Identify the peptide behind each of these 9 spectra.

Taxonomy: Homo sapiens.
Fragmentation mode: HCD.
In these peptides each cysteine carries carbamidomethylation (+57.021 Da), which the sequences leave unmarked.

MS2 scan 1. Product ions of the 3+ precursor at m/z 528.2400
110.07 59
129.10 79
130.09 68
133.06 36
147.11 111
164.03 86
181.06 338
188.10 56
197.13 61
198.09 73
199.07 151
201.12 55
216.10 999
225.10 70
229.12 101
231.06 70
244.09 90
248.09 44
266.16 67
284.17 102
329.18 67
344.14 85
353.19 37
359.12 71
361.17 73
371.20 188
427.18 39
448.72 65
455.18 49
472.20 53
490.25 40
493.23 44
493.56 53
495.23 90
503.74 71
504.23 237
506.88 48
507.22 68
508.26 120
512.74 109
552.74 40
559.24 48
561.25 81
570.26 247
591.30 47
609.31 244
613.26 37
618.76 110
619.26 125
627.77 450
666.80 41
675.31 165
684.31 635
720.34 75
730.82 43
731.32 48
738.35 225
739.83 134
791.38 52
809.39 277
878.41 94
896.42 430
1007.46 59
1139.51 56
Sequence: SQLDDQSAETHSHK
Posterior probability: 99%
Alternative assignments: n/a
Explained peaks: 216.10: b2, 684.31: y12^2, 627.77: y11^2, 896.42: y8, 809.39: y7, 570.26: y10^2, 609.31: y5, 504.23: y9-NH3^2, 738.35: y6, 371.20: y3, 675.31: y12-H2O^2, 199.07: b2-NH3, 739.83: y13-NH3^2, 619.26: y11-NH3^2, 508.26: y4, 147.11: y1, 618.76: y11-H2O^2, 512.74: y9^2, 284.17: y2, 229.12: int. LD, 878.41: y8-H2O, 244.09: int. DQ, 344.14: int. LDD, 561.25: y10-H2O^2, 129.10: y1-H2O, 720.34: y6-H2O, 198.09: b2-H2O, 503.74: y9-H2O^2, 359.12: int. DDQ, 231.06: int. DD, 225.10: int. HS, 130.09: y1-NH3, 329.18: b3, 266.16: y2-H2O, 448.72: y8^2, 1007.46: y9-NH3, 110.07: immonium H, 1139.51: y10, 188.10: a2, 201.12: int. LD-CO, 472.20: int. QLDD, 791.38: y7-H2O, 559.24: b5, 591.30: y5-H2O, 490.25: y4-H2O, 427.18: b4-NH3, 353.19: y3-H2O

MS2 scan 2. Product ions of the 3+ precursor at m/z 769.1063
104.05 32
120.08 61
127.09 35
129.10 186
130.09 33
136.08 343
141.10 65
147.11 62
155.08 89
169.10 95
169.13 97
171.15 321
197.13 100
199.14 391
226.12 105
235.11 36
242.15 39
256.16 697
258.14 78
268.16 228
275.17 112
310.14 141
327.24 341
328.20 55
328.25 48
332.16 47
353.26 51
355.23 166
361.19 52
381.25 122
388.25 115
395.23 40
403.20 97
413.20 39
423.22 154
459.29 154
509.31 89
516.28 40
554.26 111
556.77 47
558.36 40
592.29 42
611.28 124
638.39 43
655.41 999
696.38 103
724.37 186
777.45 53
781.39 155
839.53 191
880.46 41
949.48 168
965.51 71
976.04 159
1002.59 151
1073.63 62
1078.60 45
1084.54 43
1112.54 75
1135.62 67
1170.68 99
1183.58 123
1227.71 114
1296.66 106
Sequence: VVGVPPDIMGIGPAYAIPVALQK
Posterior probability: 99%
Alternative assignments: n/a
Explained peaks: 655.41: y6, 256.16: b3, 199.14: b2, 136.08: immonium Y, 327.24: a4, 171.15: a2, 268.16: int. IGP, 839.53: y8, 129.10: y1-H2O, 355.23: b4, 976.04: y19^2, 423.22: int. PPDI, 459.29: y4, 1002.59: y9, 310.14: int. PPD, 611.28: int. PPDIMG, 381.25: int. AIPV, 388.25: y3, 1227.71: y12, 275.17: y2, 554.26: int. PPDIM, 226.12: int. GPA, 197.13: int. VP, 1170.68: y11, 403.20: int. PAYA, 169.13: int. VP-CO, 169.10: int. PA, 155.08: int. GP, 509.31: int. PVALQ, 258.14: y2-NH3, 965.51: b10, 1135.62: b12, 141.10: int. PA-CO, 147.11: y1, 1073.63: y10, 777.45: b8, 332.16: int. PAY, 1078.60: b11, 638.39: y6-NH3, 558.36: y5, 516.28: int. PAYAI, 242.15: int. LQ, 235.11: int. AY, 127.09: int. GP-CO, 130.09: y1-NH3, 104.05: immonium M

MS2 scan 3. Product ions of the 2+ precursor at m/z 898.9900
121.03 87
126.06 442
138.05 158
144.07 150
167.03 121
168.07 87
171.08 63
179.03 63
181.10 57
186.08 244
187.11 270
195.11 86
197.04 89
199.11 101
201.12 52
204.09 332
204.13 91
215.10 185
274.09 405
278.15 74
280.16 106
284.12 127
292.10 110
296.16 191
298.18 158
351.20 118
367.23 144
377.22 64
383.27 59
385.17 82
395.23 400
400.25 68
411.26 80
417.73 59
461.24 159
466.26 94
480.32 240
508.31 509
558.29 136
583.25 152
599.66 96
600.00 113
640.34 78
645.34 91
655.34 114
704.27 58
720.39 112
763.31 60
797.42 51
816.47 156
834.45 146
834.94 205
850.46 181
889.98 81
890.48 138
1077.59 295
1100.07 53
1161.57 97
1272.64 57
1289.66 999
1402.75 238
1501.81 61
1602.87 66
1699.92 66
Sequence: PPTVLPDNFPRYPVGK
Posterior probability: 99%
Alternative assignments: n/a
Explained peaks: 1289.66: y11, 508.31: b5, 395.23: b4, 1077.59: y9, 187.11: y2-NH3, 480.32: a5, 1402.75: y12, 296.16: b3, 850.46: y15^2, 298.18: int. PTV, 816.47: y7, 367.23: a4, 890.48: prec-NH3^2, 720.39: b7, 280.16: int. PTV-H2O, 199.11: int. PT, 645.34: y11^2, 204.13: y2, 195.11: b2, 889.98: prec-H2O^2, 411.26: int. PTVL, 278.15: b3-H2O, 400.25: y4, 1699.92: y15, 1602.87: y14, 377.22: b4-H2O, 1501.81: y13, 1272.64: y11-NH3, 181.10: int. PT-H2O, 201.12: int. TV, 797.42: b14^2

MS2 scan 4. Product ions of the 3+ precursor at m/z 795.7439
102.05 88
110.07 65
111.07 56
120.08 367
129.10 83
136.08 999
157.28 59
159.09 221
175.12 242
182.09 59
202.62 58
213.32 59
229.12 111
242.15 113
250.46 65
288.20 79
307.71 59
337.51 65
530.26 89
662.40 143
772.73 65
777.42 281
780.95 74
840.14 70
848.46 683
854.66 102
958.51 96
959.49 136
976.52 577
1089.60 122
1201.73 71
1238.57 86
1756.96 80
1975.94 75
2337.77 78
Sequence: QTFLGLDDLEYLQADFNLLR with an M+1 precursor
Posterior probability: 90%
Alternative assignments: n/a
Explained peaks: 136.08: immonium Y, 848.46: y7, 976.52: y8, 120.08: immonium F, 777.42: y6, 175.12: y1, 662.40: y5, 959.49: y8-NH3, 1089.60: y9, 242.15: int. LQ, 229.12: int. LD, 958.51: y8-H2O, 530.26: b5-NH3, 102.05: immonium E, 288.20: y2

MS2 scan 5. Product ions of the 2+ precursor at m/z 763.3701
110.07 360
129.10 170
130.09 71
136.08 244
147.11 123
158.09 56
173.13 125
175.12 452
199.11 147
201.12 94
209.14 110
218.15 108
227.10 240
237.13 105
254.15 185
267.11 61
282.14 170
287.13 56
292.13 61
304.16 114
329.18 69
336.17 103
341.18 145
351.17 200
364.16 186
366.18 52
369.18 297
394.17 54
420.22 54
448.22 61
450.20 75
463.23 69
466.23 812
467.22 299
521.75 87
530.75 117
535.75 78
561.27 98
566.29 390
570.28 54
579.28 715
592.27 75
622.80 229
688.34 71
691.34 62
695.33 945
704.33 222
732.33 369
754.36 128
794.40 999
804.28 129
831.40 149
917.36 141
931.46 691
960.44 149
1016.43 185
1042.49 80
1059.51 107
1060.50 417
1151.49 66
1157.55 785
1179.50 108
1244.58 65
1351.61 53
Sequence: (-17.03)-QGLSPEHVEVYER
Posterior probability: 99%
Alternative assignments: n/a
Explained peaks: 794.40: y6, 695.33: y5, 466.23: b5, 1157.55: y9, 579.28: y9^2, 931.46: y7, 175.12: y1, 1060.50: y8, 566.29: y4, 732.33: b7, 110.07: immonium H, 467.22: y3, 369.18: b4, 136.08: immonium Y, 227.10: int. PE, 622.80: y10^2, 704.33: a7, 351.17: b4-H2O, 364.16: int. PEH, 254.15: a3, 282.14: b3, 831.40: b8, 960.44: b9, 199.11: int. PE-CO, 341.18: a4, 754.36: prec-H2O^2, 173.13: int. LS-CO, 530.75: y8^2, 304.16: y2, 209.14: int. HV-CO, 1059.51: b10, 237.13: int. HV, 201.12: int. LS, 521.75: b10-NH3^2, 450.20: y3-NH3, 592.27: int. PEHVE, 463.23: int. PEHV, 1244.58: y10, 691.34: int. PEHVEV, 448.22: b5-H2O, 267.11: int. EH, 287.13: y2-NH3, 158.09: y1-NH3, 570.28: y9-H2O^2, 1351.61: b12, 366.18: int. EHV

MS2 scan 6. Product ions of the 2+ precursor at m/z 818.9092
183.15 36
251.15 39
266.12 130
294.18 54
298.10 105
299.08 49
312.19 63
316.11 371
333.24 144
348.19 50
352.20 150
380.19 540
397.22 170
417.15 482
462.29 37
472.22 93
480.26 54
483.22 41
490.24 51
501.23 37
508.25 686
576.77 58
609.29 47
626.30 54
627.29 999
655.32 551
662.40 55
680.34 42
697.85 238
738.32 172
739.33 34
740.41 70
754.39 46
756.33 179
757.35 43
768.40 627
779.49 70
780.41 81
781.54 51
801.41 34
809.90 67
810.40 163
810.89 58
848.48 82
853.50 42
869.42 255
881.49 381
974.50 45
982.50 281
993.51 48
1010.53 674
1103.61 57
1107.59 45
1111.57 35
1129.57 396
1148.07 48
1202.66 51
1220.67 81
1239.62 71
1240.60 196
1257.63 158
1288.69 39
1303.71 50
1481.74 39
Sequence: (+42.01)-SLHQFLLEPITCH
Posterior probability: 99%
Alternative assignments: n/a
Explained peaks: 627.29: y5, 508.25: b4, 1010.53: b8, 768.40: b6, 655.32: b5, 380.19: b3, 417.15: y3, 1129.57: y9, 881.49: b7, 316.11: y2, 982.50: y8, 869.42: y7, 697.85: y11^2, 1240.60: y10-NH3, 756.33: y6, 738.32: y6-H2O, 810.40: prec-NH3^2, 1257.63: y10, 352.20: a3, 266.12: int. HQ, 298.10: y2-H2O, 472.22: int. PITC, 1220.67: b10, 1239.62: y10-H2O, 740.41: a6, 809.90: prec-H2O^2, 312.19: int. PIT, 480.26: a4, 294.18: int. PIT-H2O, 1202.66: b10-H2O, 490.24: b4-H2O, 1303.71: b11-H2O, 754.39: y12^2, 1107.59: b9, 1481.74: b12, 251.15: int. LH, 1111.57: y9-H2O

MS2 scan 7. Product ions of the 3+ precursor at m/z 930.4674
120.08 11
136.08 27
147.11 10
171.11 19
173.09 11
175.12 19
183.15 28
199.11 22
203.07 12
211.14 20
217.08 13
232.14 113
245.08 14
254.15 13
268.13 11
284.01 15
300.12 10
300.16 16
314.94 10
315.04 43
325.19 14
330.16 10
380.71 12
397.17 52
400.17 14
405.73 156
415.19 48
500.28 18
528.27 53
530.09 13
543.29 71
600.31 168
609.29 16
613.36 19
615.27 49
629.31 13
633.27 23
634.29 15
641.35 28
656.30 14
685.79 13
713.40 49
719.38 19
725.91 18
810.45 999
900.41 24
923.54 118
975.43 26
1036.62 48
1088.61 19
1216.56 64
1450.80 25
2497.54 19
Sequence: SDETSLSTTASSATPTSELLPLGPVDGR
Posterior probability: 90%
Alternative assignments: n/a
Explained peaks: 810.45: y8, 600.31: y6, 405.73: y8^2, 923.54: y9, 232.14: y2, 543.29: y5, 528.27: int. PTSEL, 615.27: b6-H2O, 713.40: y7, 1036.62: y10, 415.19: int. PTSE, 641.35: int. PTSELL, 183.15: int. LP-CO, 975.43: b10-H2O, 1450.80: y14, 633.27: b6, 199.11: int. TP, 211.14: int. LP, 171.11: int. LG, 175.12: y1, 725.91: y14^2, 300.16: int. TPT, 245.08: int. DE, 254.15: int. GPV, 217.08: int. SE, 203.07: b2, 173.09: int. TA

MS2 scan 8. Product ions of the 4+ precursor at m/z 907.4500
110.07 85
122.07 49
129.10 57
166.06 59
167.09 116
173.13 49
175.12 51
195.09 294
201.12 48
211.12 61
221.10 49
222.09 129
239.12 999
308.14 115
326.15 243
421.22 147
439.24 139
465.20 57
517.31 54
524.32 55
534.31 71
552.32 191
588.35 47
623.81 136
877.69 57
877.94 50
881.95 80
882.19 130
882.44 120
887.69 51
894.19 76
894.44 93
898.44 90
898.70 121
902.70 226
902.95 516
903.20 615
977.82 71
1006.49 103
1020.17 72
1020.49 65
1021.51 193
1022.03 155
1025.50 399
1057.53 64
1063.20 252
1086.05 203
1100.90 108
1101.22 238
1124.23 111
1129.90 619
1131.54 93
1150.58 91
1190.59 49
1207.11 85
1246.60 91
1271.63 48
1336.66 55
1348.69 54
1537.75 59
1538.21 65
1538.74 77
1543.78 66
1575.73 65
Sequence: THSLLGSGTTEENKENDLRPSLPQSYAATVARPS
Posterior probability: 90%
Alternative assignments: n/a
Explained peaks: 239.12: b2, 903.20: prec-NH3^4, 902.95: prec-H2O^4, 326.15: b3, 1101.22: y31^3, 552.32: b5, 1022.03: y19^2, 421.22: b4-H2O, 439.24: b4, 882.19: y33^4, 882.44: y33^4 isotope, 308.14: b3-H2O, 1150.58: y11, 110.07: immonium H, 534.31: b5-H2O, 977.82: y27^3, 211.12: a2, 1336.66: y24^2, 1190.59: b22^2, 173.13: int. SL-CO, 221.10: b2-H2O, 201.12: int. SL

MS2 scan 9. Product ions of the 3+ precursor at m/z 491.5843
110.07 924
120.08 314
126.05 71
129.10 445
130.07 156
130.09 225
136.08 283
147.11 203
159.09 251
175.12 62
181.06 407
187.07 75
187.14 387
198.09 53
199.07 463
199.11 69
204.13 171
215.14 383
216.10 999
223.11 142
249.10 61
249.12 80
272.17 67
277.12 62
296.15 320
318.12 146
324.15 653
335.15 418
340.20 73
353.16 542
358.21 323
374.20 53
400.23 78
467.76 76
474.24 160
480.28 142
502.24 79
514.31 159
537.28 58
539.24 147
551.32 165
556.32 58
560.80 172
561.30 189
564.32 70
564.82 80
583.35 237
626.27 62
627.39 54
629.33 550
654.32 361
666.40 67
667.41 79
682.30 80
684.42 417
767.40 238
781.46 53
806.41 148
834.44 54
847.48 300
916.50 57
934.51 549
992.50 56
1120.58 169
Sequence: SQHWSYGLRPGGK
Posterior probability: 99%
Alternative assignments: n/a
Explained peaks: 216.10: b2, 110.07: immonium H, 324.15: int. HW, 629.33: y11^2, 934.51: y9, 353.16: b3, 199.07: b2-NH3, 129.10: y1-H2O, 335.15: b3-H2O, 684.42: y7, 358.21: y4, 296.15: int. HW-CO, 847.48: y8, 136.08: immonium Y, 159.09: immonium W, 130.09: y1-NH3, 147.11: y1, 561.30: y10^2 isotope, 560.80: y10^2, 204.13: y2, 1120.58: y10, 514.31: y5, 539.24: b4, 467.76: y9^2, 340.20: y4-H2O, 626.27: b5, 916.50: y9-H2O, 627.39: y6, 374.20: y10^3, 198.09: b2-H2O